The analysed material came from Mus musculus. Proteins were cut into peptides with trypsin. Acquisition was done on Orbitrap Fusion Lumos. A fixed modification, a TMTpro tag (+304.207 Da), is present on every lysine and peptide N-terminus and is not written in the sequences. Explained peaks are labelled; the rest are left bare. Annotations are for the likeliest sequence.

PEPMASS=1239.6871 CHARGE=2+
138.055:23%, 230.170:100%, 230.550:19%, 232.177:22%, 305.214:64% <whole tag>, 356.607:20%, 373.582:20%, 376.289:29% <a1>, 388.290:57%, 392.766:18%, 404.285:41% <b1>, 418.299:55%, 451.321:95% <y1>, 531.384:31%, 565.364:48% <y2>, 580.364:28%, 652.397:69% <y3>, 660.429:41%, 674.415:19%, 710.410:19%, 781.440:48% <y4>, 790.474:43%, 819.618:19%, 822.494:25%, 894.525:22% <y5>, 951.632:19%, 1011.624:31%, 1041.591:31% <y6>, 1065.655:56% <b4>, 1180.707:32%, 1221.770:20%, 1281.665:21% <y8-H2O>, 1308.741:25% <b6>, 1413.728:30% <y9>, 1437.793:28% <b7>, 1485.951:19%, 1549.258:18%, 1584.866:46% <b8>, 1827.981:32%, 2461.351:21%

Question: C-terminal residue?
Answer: Residue: lysine (K).

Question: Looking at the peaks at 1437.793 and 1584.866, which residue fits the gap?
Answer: Peak-to-peak difference 147.073; matches phenylalanine (F), residue mass 147.068.

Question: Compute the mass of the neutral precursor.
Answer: Applying (m/z − 1.00728) × 2 yields 2477.360 Da.

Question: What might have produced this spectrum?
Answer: VNKDNEEFLESNK
P(correct): 99%

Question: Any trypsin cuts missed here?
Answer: 1; cleavage was missed after K3.

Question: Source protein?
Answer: Ceruloplasmin (Cp, Q61147), residues 940 to 952.

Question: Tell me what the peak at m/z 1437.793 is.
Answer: Ion: b7. m/z: 1437.793. Corresponds to the first 7 residues (VNKDNEE), charge 1+.

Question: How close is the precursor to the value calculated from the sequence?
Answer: The mass error is +0.5 ppm, as the calculated m/z is 1239.6865.